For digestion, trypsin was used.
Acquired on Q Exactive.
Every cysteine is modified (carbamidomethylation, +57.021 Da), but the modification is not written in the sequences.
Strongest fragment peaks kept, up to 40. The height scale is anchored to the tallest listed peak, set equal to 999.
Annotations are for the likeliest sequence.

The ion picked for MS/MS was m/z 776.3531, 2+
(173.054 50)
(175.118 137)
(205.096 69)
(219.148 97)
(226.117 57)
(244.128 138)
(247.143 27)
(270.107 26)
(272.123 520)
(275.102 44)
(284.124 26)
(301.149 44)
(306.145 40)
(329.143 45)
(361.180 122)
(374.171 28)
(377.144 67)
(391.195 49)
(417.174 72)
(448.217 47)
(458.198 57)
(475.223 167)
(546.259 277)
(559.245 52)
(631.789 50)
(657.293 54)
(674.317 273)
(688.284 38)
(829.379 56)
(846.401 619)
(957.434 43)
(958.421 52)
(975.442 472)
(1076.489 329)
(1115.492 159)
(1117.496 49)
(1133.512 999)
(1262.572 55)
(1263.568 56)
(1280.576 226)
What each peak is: [(173.054, "b2"), (175.118, "y1"), (205.096, "int(FG)"), (219.148, "int(VF-CO)"), (244.128, "a3"), (247.143, "int(VF)"), (272.123, "b3"), (301.149, "int(ATQ)"), (306.145, "int(FGT)"), (361.180, "y3"), (458.198, "b5-H2O"), (475.223, "y4"), (546.259, "y5"), (559.245, "b6-H2O"), (631.789, "y12-H2O^2"), (657.293, "y6-NH3"), (674.317, "y6"), (688.284, "b7-H2O"), (829.379, "y8-NH3"), (846.401, "y8"), (957.434, "y9-H2O"), (958.421, "y9-NH3"), (975.442, "y9"), (1076.489, "y10"), (1115.492, "y11-H2O"), (1133.512, "y11"), (1262.572, "y12-H2O"), (1263.568, "y12-H2O iso1"), (1280.576, "y12")]
Best match: GDVFGTEATQANGER (99%)
Mods: none
Intensity explained: 91%
Bonds covered: 11 of 14
Observed mass: 1550.692 Da
Order taken from the database: G1-D2, A8-T9, G13-E14